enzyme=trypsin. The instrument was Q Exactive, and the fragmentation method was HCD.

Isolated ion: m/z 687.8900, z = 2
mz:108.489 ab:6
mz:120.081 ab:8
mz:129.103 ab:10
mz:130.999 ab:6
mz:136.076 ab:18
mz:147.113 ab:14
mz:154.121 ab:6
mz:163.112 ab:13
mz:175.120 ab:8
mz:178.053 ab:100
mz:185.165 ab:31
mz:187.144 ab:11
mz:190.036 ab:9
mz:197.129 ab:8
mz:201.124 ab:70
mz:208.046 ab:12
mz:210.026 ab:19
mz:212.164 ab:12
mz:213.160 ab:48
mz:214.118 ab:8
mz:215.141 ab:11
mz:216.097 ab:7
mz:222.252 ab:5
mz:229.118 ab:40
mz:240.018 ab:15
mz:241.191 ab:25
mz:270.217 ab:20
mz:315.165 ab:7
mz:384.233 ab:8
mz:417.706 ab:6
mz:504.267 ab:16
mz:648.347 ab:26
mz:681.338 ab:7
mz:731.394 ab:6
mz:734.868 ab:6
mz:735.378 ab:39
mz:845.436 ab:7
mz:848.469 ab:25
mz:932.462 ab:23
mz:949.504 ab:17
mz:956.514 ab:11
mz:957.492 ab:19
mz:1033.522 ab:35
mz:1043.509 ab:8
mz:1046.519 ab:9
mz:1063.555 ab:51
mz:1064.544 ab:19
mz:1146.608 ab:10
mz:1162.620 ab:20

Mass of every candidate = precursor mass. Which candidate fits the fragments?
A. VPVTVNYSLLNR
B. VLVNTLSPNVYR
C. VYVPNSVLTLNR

B

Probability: 99%
Annotation: 175.120 (y1) | 648.347 (y5) | 735.378 (y6) | 848.469 (y7) | 949.504 (y8) | 1063.555 (y9) | 1162.620 (y10) | 213.160 (b2) | 1046.519 (y9-NH3) | 185.165 (a2) | 315.165 (internal VNT) | 136.076 (imm. Y)